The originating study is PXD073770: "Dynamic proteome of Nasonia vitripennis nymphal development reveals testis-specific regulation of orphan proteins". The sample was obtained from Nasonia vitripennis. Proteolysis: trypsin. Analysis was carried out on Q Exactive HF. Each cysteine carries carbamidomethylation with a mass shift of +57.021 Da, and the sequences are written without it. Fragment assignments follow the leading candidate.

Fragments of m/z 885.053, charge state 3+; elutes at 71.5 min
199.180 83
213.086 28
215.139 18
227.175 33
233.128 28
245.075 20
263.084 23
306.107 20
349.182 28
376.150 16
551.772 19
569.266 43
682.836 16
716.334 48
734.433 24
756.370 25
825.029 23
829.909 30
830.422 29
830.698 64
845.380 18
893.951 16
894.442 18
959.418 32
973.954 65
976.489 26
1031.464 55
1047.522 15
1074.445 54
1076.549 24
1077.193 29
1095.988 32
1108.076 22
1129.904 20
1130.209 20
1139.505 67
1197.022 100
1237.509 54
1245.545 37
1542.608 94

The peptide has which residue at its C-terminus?
The residue is arginine (R).

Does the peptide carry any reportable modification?
None.

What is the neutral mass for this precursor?
(m/z − 1.00728) × 3 = 2652.137 Da.

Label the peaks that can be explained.
551.772 is y9++; 682.836 is y11++ +YV; 756.370 is y12++ +F; 829.909 is y13++ +F; 893.951 is y14++ +Q; 973.954 is y15++ +C; 1031.464 is y16++ +D; 1095.988 is y17++ +E; 1139.505 is y18++ +S; 1197.022 is y19++ +D; 1245.545 is y20++ +P; 830.698 is y20+++; 376.150 is b3 +YPD; 233.128 is a2

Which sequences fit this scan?
YPDSEDCQFFYVCINGETPRR
Estimated probability: 0.99